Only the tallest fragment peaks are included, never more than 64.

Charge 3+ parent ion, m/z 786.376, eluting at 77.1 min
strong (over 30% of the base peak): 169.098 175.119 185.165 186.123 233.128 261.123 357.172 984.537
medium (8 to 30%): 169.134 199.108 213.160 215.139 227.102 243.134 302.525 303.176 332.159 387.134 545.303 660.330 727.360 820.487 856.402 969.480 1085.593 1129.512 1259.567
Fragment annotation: y1 +R = 175.119, y3 +GA = 303.176, y5 +IE = 545.303, y6 +D = 660.330, y9 +PVK = 984.537, y10 +T = 1085.593, b2 +AP = 169.098, b3 +Y = 332.159, internal TP = 199.108, internal LT = 215.139, internal PY-CO = 233.128, internal EL = 243.134, internal PY = 261.123
Candidates:
1. APYFDGMTM[+15.9949]ELTPVKDIEGAR	45%
2. APYFDGM[+15.9949]TMELTPVKDIEGAR	40%
Observed mass: 2356.106 Da

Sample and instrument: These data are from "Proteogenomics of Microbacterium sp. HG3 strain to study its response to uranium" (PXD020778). Taxon: Microbacterium sp. Recorded for this sample: strain: HG3. The proteins were cleaved with trypsin. Spectrometer: Q Exactive HF.